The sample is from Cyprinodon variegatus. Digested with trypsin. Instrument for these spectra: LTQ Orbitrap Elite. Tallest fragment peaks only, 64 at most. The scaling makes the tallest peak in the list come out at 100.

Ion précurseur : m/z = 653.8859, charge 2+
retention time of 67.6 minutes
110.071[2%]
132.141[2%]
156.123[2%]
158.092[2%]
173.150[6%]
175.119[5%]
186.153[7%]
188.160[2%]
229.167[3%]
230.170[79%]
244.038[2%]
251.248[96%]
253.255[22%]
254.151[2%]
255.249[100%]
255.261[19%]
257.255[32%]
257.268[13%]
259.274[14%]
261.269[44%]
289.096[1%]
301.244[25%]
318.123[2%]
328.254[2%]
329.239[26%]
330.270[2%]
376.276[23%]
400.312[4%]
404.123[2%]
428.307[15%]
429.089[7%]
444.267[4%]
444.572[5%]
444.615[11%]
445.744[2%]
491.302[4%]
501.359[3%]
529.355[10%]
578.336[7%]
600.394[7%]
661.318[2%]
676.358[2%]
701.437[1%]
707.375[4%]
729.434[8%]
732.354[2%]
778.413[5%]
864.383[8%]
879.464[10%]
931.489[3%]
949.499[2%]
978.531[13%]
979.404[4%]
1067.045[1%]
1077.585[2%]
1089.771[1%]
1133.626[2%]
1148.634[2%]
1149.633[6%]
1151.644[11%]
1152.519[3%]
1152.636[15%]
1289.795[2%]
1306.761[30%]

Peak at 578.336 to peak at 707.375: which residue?
The step is 129.039; glutamate (E) has residue mass 129.043 and matches it.

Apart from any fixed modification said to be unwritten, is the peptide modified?
Yes, report a TMT 6/10/11-plex tag on the N-terminus and a TMT 6/10/11-plex tag on K8.

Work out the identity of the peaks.
376.28 -> y1, 491.30 -> y2, 578.34 -> y3, 707.38 -> y4, 778.41 -> y5, 879.46 -> y6, 978.53 -> y7, 329.24 -> b1, 428.31 -> b2, 529.36 -> b3, 600.39 -> b4, 729.43 -> b5, 931.49 -> b7, 301.24 -> a1, 400.31 -> a2, 501.36 -> a3, 701.44 -> a5, 1306.76 -> precursor, 230.17 -> whole tag

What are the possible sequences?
{"[TMT6plex]-VVTAESDK[TMT6plex]": "99%"}

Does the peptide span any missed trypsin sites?
Count: 0.

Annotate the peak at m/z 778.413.
Ion y5 is the peak at m/z 778.413: the last 5 residues (AESDK), charge 1+.

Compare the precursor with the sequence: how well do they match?
m/z calculated: 653.8846. Resulting error: +2.0 ppm.

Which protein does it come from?
Pyruvate kinase (A0A3Q2CNI3), residues 154 to 161; number of other genes with the same peptide: 1.